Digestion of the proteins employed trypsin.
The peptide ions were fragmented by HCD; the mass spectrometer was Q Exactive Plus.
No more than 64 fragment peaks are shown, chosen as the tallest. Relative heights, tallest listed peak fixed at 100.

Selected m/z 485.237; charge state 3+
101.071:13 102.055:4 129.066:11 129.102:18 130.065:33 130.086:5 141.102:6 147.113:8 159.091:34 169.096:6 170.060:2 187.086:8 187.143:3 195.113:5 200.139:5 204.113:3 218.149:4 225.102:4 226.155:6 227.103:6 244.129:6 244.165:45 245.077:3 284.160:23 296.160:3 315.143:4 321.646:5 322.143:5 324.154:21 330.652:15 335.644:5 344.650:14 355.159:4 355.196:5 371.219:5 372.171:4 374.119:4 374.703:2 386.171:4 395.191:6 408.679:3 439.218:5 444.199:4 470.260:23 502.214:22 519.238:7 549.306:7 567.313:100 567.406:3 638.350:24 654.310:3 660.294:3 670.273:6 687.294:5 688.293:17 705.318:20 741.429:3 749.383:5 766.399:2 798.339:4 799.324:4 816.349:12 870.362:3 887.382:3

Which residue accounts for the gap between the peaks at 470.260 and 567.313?
Observed 97.053, residue mass 97.053, matched to proline (P).

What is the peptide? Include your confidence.
* KDEEWQAPPEPK, high

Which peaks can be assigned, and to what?
y5 567.313, y2 244.165, immonium W 159.091, y6 638.350, y5++ 284.160, y4 470.260, b4 502.214, internal PPE 324.154, y1-H2O 129.102, b5 688.293, b5++ 344.650, immonium Q 101.071, b6 816.349, b3++ 187.086, y1 147.113, y5-H2O 549.306, y2-H2O 226.155, b2-NH3 227.103, internal APPE 395.191, b2 244.129, internal AP-CO 141.102, internal AP 169.096, b5-H2O++ 335.644, y7-NH3 749.383, internal PP 195.113, y1-NH3 130.086, y3-H2O 355.196, immonium E 102.055, b7++ 444.199, internal WQ 315.143, internal DEE 374.119, b6-H2O 798.339, b3-H2O 355.159, b6-NH3 799.324, b7 887.382, internal DE 245.077, a5 660.294, b7-NH3 870.362, b6++ 408.679, y7-H2O++ 374.703

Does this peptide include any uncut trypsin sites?
Total missed: 1 (after K1).

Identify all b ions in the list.
b2, b3, b4, b5, b6 and b7.